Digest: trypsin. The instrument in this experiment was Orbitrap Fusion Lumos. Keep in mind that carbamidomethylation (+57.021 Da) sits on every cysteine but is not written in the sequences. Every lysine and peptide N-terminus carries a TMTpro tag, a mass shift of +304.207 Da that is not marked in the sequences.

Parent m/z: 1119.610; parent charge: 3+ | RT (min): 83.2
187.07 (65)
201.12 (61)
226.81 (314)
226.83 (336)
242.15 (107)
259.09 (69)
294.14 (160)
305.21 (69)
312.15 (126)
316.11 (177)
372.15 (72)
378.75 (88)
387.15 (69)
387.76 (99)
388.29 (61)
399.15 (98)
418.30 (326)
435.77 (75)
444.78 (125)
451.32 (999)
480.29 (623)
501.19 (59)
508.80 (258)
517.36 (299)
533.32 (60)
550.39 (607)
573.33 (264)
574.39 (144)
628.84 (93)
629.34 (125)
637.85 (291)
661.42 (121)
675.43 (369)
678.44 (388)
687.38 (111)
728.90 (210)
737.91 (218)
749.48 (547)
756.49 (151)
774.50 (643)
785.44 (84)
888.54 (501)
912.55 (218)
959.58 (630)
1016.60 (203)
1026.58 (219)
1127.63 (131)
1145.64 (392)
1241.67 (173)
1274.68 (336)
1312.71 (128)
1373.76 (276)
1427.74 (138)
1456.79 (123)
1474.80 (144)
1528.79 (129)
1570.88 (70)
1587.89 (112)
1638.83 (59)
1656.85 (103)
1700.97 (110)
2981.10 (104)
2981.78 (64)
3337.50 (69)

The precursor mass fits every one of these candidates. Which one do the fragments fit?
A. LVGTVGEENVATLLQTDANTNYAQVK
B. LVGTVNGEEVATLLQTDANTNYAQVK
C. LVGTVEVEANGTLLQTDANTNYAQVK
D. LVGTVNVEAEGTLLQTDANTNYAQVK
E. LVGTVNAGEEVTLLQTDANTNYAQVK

E

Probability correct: 99%
Fragment assignments: int. GE 187.07, int. TV 201.12, int. LQ 242.15, int. EE 259.09, cleaved tag 305.21, int. GEE 316.11, int. NAGE 372.15, int. AGEE 387.15, b1 418.30, y1 451.32, b2 517.36, y2 550.39, b3 574.39, y3-NH3 661.42, b4 675.43, y3 678.44, y4 749.48, b5-H2O 756.49, b5 774.50, b6 888.54, y5 912.55, b7 959.58, b8 1016.60, y6 1026.58, y7 1127.63, b9 1145.64, y8 1241.67, b10 1274.68, y9 1312.71, b11 1373.76, y10 1427.74, b12-H2O 1456.79, b12 1474.80, y11 1528.79, b13 1587.89, y12-H2O 1638.83, y12 1656.85, b14 1700.97